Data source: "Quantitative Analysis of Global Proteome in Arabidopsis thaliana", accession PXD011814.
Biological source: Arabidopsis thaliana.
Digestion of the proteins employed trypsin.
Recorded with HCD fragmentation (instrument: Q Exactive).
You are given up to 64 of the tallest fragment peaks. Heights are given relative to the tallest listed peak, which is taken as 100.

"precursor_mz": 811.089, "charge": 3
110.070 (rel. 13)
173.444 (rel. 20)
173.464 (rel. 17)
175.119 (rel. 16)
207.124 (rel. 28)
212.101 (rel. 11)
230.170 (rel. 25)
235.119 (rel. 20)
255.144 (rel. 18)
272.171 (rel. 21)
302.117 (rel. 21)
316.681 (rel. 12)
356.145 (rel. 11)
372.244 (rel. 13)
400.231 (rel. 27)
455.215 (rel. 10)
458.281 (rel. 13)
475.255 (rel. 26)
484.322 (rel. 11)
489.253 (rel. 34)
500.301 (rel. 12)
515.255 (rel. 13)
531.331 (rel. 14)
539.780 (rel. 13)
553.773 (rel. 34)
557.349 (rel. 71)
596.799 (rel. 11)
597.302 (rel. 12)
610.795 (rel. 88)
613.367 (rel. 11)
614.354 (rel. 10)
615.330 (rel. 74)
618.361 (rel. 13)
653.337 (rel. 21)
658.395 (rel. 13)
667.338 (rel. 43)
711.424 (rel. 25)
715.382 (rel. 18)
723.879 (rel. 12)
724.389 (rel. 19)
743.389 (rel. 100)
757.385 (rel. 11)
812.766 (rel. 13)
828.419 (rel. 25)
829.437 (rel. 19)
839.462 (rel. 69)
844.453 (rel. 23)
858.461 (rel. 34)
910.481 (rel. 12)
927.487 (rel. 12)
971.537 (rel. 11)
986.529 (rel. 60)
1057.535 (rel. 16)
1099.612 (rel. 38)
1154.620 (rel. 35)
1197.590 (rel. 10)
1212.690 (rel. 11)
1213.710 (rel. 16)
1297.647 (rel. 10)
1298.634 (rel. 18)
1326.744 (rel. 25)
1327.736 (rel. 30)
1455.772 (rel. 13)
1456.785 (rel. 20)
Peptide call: [+229.1629]-EVVPGM[+15.9949]IVTGM[+15.9949]EVAEIDGAPR, probability 99%
Modified residues: a TMT 6/10/11-plex tag on the N-terminus, oxidation on M6 and oxidation on M11
Explained intensity: 21%
Backbone bonds with an ion: 12 of 20
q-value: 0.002
From protein: Thiamine thiazole synthase, chloroplastic (THI1, Q38814)
Location: 275-295
Order not shown by the fragments: E1-V2, P4-G5, V8-E12, E15-I16, G18-A19
Assigned peaks: {"175.119": "y1", "230.170": "cleaved tag", "255.144": "y2-17", "272.171": "y2", "400.231": "y4", "458.281": "b2", "515.255": "y5", "557.349": "b3", "711.424": "b5", "757.385": "y7", "828.419": "y8", "858.461": "b6", "927.487": "y9", "971.537": "b7"}